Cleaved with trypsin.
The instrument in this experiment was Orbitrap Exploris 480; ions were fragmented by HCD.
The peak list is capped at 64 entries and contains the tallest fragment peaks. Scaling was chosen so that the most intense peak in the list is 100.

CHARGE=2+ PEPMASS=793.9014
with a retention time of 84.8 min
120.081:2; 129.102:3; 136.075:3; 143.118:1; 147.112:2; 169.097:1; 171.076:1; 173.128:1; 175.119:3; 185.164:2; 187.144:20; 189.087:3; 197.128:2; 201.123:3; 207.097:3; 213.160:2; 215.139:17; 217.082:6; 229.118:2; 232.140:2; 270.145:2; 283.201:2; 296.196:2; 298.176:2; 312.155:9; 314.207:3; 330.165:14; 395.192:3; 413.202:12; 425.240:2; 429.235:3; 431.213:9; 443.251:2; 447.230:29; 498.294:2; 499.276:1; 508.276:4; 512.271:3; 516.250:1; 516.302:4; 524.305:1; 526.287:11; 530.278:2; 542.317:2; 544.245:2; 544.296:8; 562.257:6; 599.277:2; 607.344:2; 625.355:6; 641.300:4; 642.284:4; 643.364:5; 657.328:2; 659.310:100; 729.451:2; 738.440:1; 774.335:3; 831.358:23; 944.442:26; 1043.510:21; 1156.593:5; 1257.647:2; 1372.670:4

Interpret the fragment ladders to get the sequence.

In neutral form, the 2+ precursor at m/z 793.9014 has a mass of 1585.788 Da.

y series, read from the C-terminus, starting from water plus a proton (19.018):
y1 175.119: +156.101 = R
y2 232.140: +57.021 = G
y? 447.230: +215.090 = a gap consistent with N + T, or Q + S
y? 562.257: +115.027 = a mass that would fit D
y? 659.310: +97.053 = P
y? 774.335: +115.025 = D
y? 831.358: +57.023 = G
y? 944.442: +113.084 = L/I
y? 1043.510: +99.068 = V
y? 1156.593: +113.083 = L/I
y? 1257.647: +101.054 = T
y? 1372.670: +115.023 = D
Going from the last y ion to the whole peptide (MH+): 214.13 = a gap consistent with L/I + T

b series, read from the N-terminus, starting from a proton (1.007):
b2 215.139: +214.132 = a gap consistent with L/I + T
b3 330.165: +115.026 = D
b4 431.213: +101.048 = T
b5 544.296: +113.083 = L/I
b6 643.364: +99.068 = V

These steps get as far as [gap 214.132]DTLVLGDP[gap 115.027][gap 215.090]GR, leaving the gaps open. Read L as L or I.

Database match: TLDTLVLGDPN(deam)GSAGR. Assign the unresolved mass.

Gap 214.132 -> TL (214.132)
Gap 115.027 -> N(deam) (115.027)
Gap 215.090 -> GSA (215.091)
Peptide mass: 1585.795 Da (calculated).

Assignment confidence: very strong
Peak assignments: [(175.119, "y1 +R"), (232.140, "y2 +G"), (447.230, "y5 +GSA"), (562.257, "y6 +N(deam)"), (659.310, "y7 +P"), (774.335, "y8 +D"), (831.358, "y9 +G"), (944.442, "y10 +L"), (1043.510, "y11 +V"), (1156.593, "y12 +L"), (1257.647, "y13 +T"), (1372.670, "y14 +D"), (215.139, "b2 +TL"), (330.165, "b3 +D"), (431.213, "b4 +T"), (544.296, "b5 +L"), (643.364, "b6 +V"), (544.245, "y6-H2O"), (641.300, "y7-H2O"), (642.284, "y7-NH3"), (197.128, "b2-H2O"), (312.155, "b3-H2O"), (413.202, "b4-H2O"), (526.287, "b5-H2O"), (625.355, "b6-H2O"), (738.440, "b7-H2O"), (187.144, "a2"), (516.302, "a5"), (185.164, "int LV-CO"), (189.087, "int DT-CO"), (201.123, "int LD-CO"), (213.160, "int LV"), (217.082, "int DT"), (229.118, "int LD"), (296.196, "int TLV-H2O"), (314.207, "int TLV"), (429.235, "int DTLV"), (443.251, "int LDTL")]